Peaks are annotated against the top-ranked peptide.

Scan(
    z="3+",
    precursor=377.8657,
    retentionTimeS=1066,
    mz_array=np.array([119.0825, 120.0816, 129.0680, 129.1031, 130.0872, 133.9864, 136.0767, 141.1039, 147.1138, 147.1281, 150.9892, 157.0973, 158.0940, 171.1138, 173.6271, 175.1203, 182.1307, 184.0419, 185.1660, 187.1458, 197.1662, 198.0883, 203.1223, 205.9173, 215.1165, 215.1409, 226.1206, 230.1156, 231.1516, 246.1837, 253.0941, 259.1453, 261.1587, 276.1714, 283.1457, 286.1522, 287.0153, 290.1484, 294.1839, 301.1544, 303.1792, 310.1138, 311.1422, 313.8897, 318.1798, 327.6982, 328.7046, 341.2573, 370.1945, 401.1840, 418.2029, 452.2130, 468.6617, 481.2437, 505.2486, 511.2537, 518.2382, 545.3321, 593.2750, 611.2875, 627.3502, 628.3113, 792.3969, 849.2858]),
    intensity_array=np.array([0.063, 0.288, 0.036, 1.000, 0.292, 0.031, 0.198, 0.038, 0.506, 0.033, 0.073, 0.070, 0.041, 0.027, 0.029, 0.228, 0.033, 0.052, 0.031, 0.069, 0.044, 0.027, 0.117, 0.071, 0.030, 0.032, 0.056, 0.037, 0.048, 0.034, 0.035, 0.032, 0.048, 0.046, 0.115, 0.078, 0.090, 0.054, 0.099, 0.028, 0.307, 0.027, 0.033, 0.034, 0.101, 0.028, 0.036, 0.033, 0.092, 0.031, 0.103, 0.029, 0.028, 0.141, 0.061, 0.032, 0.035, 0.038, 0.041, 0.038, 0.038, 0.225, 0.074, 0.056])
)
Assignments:
175.12  y1 +R
303.18  y2 +Q
418.20  y3 +D
341.26  b3 +KVL
627.35  b6 +GND
158.09  y1-NH3
286.15  y2-NH3
401.18  y3-NH3
Sequence: KVLGNDSDQR, 90%
Precursor mass error: +6.4 ppm | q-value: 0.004 | Species: Bombyx mori

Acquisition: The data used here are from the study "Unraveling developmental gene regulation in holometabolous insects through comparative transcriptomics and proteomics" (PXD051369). The biological source of the sample is Bombyx mori. Experimental condition: material: whole animal; time: egg, freshly laid (white); stage: egg. Protease for the digest: trypsin. The instrument in this experiment was Orbitrap Exploris 480; ions were fragmented by HCD.